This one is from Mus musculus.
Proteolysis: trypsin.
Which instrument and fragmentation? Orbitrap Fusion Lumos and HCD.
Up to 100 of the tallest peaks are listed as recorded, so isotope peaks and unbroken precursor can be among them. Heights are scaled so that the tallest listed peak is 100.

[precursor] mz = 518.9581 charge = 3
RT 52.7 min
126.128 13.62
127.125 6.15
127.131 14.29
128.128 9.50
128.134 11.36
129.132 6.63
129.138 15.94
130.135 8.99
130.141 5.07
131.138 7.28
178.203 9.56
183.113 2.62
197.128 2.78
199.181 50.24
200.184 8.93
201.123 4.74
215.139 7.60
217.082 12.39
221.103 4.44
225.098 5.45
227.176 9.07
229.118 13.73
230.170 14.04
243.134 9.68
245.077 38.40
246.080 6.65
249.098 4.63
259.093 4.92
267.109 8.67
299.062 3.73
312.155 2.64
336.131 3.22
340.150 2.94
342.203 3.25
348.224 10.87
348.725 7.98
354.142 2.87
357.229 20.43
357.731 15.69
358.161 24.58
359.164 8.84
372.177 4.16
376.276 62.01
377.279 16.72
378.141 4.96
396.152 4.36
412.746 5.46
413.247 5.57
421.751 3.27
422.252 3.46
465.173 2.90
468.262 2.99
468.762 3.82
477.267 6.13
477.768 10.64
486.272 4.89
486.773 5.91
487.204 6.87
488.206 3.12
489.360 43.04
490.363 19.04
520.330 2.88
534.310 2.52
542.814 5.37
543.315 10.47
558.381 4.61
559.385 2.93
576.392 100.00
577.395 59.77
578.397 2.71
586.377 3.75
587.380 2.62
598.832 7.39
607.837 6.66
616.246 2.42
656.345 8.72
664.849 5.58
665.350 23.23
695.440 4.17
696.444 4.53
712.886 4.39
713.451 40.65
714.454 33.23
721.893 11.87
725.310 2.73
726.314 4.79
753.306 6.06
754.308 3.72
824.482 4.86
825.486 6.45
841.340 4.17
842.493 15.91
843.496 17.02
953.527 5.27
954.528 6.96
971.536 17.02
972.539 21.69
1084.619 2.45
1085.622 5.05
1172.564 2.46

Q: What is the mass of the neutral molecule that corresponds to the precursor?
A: M = (m/z − 1.00728) × 3 = 1553.852 Da.

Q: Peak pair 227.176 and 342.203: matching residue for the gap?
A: The residue matching the gap of 115.027 is aspartate (D), residue mass 115.027.

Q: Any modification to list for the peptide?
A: Affirmative: a TMT 6/10/11-plex tag on K11.

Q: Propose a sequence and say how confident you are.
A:
1. ILDEIEEHSIK[TMT6plex] (99%)

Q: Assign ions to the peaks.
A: 126.128: tag reporter, 127.125: tag reporter, 127.131: tag reporter, 128.128: tag reporter, 128.134: tag reporter, 129.132: tag reporter, 129.138: tag reporter, 130.135: tag reporter, 130.141: tag reporter, 131.138: tag reporter, 183.113: internal SI-H2O, 199.181: a2, 200.184: a2 isotope, 201.123: internal SI, 215.139: internal EI-CO, 217.082: internal DE-CO, 225.098: internal HS, 227.176: b2, 229.118: internal LD, 230.170: cleaved tag, 243.134: internal EI, 245.077: internal DE, 246.080: internal DE isotope, 249.098: internal EH-H2O, 259.093: internal EE, 267.109: internal EH, 336.131: internal EHS-H2O, 340.150: internal LDE-H2O, 342.203: b3, 348.224: y4-H2O(2+), 348.725: y4-H2O(2+) isotope, 354.142: internal EHS, 357.229: y4(2+), 357.731: y4(2+) isotope, 358.161: internal LDE, 359.164: internal LDE isotope, 372.177: internal EIE, 376.276: y1, 377.279: y1 isotope, 378.141: internal EEH-H2O, 396.152: internal EEH, 412.746: y5-H2O(2+), 413.247: y5-H2O(2+) isotope, 421.751: y5(2+), 422.252: y5(2+) isotope, 477.267: y6-H2O(2+), 486.272: y6(2+), 486.773: y6(2+) isotope, 487.204: internal DEIE, 488.206: internal DEIE isotope, 489.360: y2, 490.363: y2 isotope, 542.814: y7(2+), 558.381: y3-H2O, 559.385: y3-H2O isotope, 576.392: y3, 577.395: y3 isotope, 578.397: y3 2nd isotope, 664.849: y9(2+), 695.440: y4-H2O, 713.451: y4, 714.454: y4 isotope, 824.482: y5-H2O, 842.493: y5, 843.496: y5 isotope, 953.527: y6-H2O, 971.536: y6, 1084.619: y7

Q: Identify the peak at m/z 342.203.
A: m/z 342.203 is b3: the first 3 residues (ILD), charge 1+.

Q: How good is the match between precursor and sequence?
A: Taking 518.9574 as the calculated m/z, the error equals +1.3 ppm.

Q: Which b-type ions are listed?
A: b2 and b3.

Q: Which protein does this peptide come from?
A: Septin-2 (Septin2, P42208), residues 199 to 209.